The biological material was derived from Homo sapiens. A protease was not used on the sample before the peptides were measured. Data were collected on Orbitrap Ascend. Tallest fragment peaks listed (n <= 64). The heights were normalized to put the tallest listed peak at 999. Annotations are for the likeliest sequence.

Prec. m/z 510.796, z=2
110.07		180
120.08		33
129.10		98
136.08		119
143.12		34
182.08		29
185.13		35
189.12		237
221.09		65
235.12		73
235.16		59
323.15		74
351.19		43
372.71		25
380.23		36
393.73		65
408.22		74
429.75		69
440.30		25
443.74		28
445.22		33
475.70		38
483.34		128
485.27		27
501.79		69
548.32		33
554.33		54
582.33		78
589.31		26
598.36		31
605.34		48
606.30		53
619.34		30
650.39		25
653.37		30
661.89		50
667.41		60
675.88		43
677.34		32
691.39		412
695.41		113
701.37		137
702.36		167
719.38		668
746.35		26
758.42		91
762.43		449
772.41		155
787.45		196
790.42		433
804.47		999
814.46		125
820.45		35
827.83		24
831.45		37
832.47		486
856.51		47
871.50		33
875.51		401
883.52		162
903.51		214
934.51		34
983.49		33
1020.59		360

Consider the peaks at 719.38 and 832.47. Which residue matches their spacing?
The gap is 113.09, which matches leucine or isoleucine (L/I), residue mass 113.08.

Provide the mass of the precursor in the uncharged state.
1019.577 Da. Working: subtract the proton mass 1.00728 from the m/z, then multiply by 2.

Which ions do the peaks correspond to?
189.12 = y2 +AV, 883.52 = y8, 235.12 = b2 +HP, 606.30 = b5 +KEN, 719.38 = b6 +I, 832.47 = b7 +I, 903.51 = b8 +A, 701.37 = b6-H2O, 702.36 = b6-NH3, 351.19 = b6-H2O++, 814.46 = b7-H2O, 408.22 = b7-NH3++, 443.74 = b8-NH3++, 691.39 = a6, 804.47 = a7, 875.51 = a8, 501.79 = prec-H2O++, 1020.59 = prec, 485.27 = int(KENI), 582.33 = int(PKENI), 695.41 = int(PKENII), 110.07 = imm. H

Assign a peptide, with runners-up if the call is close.
#1 HPKENIIAV, 0.99